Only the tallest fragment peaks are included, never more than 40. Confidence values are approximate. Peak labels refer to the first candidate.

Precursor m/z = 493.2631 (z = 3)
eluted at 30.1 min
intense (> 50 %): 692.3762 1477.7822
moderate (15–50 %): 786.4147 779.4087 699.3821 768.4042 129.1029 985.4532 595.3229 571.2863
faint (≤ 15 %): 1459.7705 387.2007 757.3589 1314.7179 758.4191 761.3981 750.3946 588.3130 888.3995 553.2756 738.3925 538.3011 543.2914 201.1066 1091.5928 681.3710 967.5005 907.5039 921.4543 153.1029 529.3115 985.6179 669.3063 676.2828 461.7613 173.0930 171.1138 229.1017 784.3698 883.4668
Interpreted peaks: 387.2007 b3; 538.3011 y4; 543.2914 a5; 553.2756 b5-H2O; 571.2863 b5; 595.3229 y5; 681.3710 b6-H2O; 692.3762 y6; 699.3821 b6; 758.4191 a7; 761.3981 y7-H2O; 768.4042 b7-H2O; 779.4087 y7; 786.4147 b7; 883.4668 b8; 907.5039 y8; 1091.5928 y10; 1477.7822 parent
Proposed peptide: RTEPSKSPGSLRY
Estimated confidence: 99%
Alternatives: n/a
Modified residues: none
Molecular formula: C63H104N20O21
Error: -0.7 ppm
Matched intensity: 76%
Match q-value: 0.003
Source protein: Transcription factor 20 (TCF20, Q9UGU0)
Neutral mass: 1476.767 Da

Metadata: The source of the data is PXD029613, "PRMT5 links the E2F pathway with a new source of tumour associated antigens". The sample under study is from Homo sapiens. The sample: strain: HCT116; material: colon cancer cells. Protease: none. MS/MS acquired on Orbitrap Fusion Lumos.